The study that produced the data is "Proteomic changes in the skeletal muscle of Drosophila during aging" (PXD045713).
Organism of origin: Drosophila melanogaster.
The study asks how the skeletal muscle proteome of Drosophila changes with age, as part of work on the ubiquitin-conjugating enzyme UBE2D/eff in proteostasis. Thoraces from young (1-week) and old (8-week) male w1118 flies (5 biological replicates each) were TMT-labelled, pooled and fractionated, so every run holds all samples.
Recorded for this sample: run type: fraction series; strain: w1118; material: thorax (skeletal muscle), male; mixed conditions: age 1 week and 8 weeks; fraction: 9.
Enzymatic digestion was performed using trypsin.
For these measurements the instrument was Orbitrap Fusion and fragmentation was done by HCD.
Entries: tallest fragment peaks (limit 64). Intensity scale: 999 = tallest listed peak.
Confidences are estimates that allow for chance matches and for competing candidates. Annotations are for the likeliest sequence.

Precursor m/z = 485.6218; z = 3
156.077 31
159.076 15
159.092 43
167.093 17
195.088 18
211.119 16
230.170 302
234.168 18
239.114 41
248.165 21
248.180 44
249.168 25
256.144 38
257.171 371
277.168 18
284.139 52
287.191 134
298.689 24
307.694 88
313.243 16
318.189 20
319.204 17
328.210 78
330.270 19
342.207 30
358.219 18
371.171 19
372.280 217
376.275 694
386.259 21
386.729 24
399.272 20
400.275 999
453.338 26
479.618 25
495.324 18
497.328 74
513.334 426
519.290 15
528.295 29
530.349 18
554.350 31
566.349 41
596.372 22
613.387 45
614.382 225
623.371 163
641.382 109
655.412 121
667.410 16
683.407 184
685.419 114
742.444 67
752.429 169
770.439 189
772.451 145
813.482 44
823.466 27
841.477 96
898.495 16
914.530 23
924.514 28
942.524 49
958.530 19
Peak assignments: 376.275 = y(1); 513.334 = y(2); 257.171 = y(2)(2+); 614.382 = y(3); 307.694 = y(3)(2+); 685.419 = y(4); 772.451 = y(5); 386.729 = y(5)(2+); 958.530 = y(6); 528.295 = y(7)(2+); 287.191 = b(1); 400.275 = b(2); 497.328 = b(3); 683.407 = b(4); 770.439 = b(5); 841.477 = b(6); 942.524 = b(7); 495.324 = y(2)-H2O; 596.372 = y(3)-H2O; 298.689 = y(3)-H2O(2+); 667.410 = y(4)-H2O; 519.290 = y(7)-H2O(2+); 752.429 = b(5)-H2O; 823.466 = b(6)-H2O; 924.514 = b(7)-H2O; 372.280 = a(2); 655.412 = a(4); 742.444 = a(5); 813.482 = a(6); 914.530 = a(7); 479.618 = precursor-H2O(3+); 159.076 = SA internal; 211.119 = TH-CO internal; 239.114 = TH internal; 256.144 = PW-CO internal; 284.139 = PW internal; 371.171 = PWS internal; 159.092 = imm(W); 230.170 = whole tag
Best hit: (+229.16)-GLPWSATHK(+229.16)
ID confidence: near certain, 99%
Modifications: a TMT 6/10/11-plex tag on the N-terminus and a TMT 6/10/11-plex tag on K9 | Intensity explained: 86% | Species: Drosophila melanogaster | Neutral mass: 1453.844 Da | Order not fixed by the main ion series: none